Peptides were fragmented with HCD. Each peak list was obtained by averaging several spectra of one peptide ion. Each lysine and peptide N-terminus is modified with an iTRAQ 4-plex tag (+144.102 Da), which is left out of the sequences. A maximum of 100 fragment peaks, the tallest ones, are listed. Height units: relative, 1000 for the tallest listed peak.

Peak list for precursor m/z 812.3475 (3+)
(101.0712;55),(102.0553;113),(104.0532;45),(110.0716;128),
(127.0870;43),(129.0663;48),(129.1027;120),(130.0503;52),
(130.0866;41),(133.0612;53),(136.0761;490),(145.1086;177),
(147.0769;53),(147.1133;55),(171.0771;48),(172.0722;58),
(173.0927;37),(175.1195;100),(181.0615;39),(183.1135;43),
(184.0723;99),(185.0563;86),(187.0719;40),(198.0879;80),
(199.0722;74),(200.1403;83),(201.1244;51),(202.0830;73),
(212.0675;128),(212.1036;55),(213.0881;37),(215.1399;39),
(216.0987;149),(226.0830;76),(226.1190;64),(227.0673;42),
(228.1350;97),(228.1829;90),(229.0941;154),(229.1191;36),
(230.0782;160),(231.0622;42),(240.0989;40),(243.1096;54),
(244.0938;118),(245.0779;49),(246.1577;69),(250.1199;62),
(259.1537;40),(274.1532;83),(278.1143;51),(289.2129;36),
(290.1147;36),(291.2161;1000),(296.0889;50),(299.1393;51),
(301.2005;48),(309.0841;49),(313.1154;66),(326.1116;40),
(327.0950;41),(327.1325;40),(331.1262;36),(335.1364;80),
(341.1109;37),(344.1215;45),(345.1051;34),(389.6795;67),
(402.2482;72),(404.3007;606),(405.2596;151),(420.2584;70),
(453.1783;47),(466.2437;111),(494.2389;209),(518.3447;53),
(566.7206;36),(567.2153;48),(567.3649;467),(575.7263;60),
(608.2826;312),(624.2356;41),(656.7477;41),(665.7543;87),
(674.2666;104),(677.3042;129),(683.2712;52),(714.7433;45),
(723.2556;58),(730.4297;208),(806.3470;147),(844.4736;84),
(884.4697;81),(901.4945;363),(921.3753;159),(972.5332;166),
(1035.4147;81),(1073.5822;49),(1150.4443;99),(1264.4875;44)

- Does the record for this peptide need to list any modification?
  Yes, namely phosphorylation on S5.

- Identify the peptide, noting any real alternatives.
  EGYNS(ph)EDNDNTAGNYYLK (99%)

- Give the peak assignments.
    101.0712 int. AG-CO
  102.0553 Imm-E
  129.0663 int. AG
  136.0761 Imm-Y
  145.1086 tag ion
  172.0722 int. GN
  173.0927 int. TA
  198.0879 int. NT-H2O
  202.0830 int. DN-CO
  216.0987 int. NT
  227.0673 int. ED-H2O
  230.0782 int. DN
  243.1096 int. AGN
  245.0779 int. ED
  246.1577 a1
  250.1199 int. YN-CO
  274.1532 b1
  278.1143 int. YN
  291.2161 y1
  299.1393 int. YY-CO
  313.1154 int. DNT-H2O
  327.1325 int. YY
  331.1262 int. DNT
  335.1364 int. GYN
  344.1215 int. NDN
  345.1051 int. DND
  404.3007 y2
  466.2437 a3
  494.2389 b3
  567.3649 y3
  608.2826 b4
  677.3042 b5-H3PO4
  730.4297 y4
  806.3470 prec-H2O+++
  844.4736 y5
  884.4697 y6-NH3
  901.4945 y6
  921.3753 b7-H3PO4
  972.5332 y7
  1035.4147 b8-H3PO4
  1073.5822 y8
  1150.4443 b9-H3PO4
  1264.4875 b10-H3PO4

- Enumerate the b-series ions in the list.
  b1, b3 and b4.